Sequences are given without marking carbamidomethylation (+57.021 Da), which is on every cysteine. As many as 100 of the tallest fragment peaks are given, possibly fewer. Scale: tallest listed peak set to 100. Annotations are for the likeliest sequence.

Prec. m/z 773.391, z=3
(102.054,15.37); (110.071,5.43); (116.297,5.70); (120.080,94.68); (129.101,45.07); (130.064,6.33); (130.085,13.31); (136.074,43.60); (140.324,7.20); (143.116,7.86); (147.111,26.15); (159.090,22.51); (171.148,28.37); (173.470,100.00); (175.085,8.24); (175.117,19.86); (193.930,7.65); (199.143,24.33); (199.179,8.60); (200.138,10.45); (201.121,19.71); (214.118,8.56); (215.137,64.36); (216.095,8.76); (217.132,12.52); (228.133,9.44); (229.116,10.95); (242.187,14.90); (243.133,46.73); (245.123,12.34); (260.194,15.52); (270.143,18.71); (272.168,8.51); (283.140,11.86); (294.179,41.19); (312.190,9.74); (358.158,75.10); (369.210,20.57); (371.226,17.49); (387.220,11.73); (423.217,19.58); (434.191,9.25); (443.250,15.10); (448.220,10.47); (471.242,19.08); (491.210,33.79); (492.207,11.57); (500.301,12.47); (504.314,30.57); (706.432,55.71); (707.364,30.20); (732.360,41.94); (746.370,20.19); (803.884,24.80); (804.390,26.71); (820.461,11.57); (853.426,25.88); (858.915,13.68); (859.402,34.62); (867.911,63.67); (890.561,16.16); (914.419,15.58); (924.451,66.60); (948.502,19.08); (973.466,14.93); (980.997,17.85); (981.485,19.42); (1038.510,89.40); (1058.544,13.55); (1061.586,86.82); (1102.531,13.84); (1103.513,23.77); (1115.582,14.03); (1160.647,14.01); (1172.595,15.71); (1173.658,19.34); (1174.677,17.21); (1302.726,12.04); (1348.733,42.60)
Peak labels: 147.111 y1, 294.179 y2, 423.217 y3, 746.370 y12++, 803.884 y13++, 867.911 y14++, 924.451 y15++, 980.997 y16++, 1038.510 y17++, 243.133 b2, 358.158 b3, 471.242 b4, 129.101 y1-H2O, 130.085 y1-NH3, 858.915 y14-H2O++, 859.402 y14-NH3++, 215.137 a2, 443.250 a4, 102.054 imm. E, 120.080 imm. F, 804.390 y13++ M+1
Best candidate: LEDLLQDAVEEREQLNEFK, secure, 99%
Chemical formula: C100H160N26O37; Monoisotopic mass: 2317.1438 Da; Intensity explained: 42%; Measured neutral mass: 2317.151 Da; Order not fixed by the main ion series: L1-E2, A8-N16
Looks chimeric with: VVSTVLQLGNIEFK [z=2] - 199.143 b2, 387.220 b4, 707.364 y6, 948.502 y8, 1061.586 y9, 1348.733 y12

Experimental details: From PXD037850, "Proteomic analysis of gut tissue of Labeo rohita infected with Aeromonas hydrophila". The sample under study is from Labeo rohita. Recorded for this sample: material: intestine tissue; treatment: vehicle (PBS injection); time: 48 hours post infection. Protease for the digest: trypsin. Which instrument and fragmentation? Orbitrap Fusion and HCD.